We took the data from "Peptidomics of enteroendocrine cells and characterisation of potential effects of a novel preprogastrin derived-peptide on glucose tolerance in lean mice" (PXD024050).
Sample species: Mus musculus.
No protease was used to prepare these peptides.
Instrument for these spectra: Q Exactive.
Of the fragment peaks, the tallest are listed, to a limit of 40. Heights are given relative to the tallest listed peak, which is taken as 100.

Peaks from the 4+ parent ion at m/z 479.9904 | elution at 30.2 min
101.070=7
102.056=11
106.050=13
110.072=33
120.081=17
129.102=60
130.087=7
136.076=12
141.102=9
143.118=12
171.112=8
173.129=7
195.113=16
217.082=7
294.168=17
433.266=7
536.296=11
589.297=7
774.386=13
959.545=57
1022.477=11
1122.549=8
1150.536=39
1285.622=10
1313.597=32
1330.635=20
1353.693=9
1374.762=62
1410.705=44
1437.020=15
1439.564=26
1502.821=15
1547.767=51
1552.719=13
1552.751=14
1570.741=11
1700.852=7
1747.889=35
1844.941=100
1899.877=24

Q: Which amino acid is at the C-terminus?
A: Serine [S].

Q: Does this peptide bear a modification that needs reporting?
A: The answer is no.

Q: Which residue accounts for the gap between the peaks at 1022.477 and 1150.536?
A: The interval measures 128.059 and matches glutamine (Q), residue mass 128.059.

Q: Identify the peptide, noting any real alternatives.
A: RHLEFSHDQYKELQS (strong, 90%)

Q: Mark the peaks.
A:
imm(Q) 101.070
imm(E) 102.056
y1 106.050
imm(H) 110.072
imm(F) 120.081
imm(Y) 136.076
y2-NH3 217.082
b2 294.168
b4 536.296
b8 1022.477
a9 1122.549
b9 1150.536
b10 1313.597
b12-H2O 1552.719
b12 1570.741

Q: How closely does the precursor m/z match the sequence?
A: We calculate m/z 479.9867, so the error is +7.7 ppm.

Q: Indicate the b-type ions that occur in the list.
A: b2, b4, b8, b9, b10 and b12.

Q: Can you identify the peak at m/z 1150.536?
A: Ion b9 is the peak at m/z 1150.536: the first 9 residues (RHLEFSHDQ), charge 1+.

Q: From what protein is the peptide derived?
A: N-acetylneuraminate-9-phosphate synthase (Nans, Q99J77), residues 86 to 100.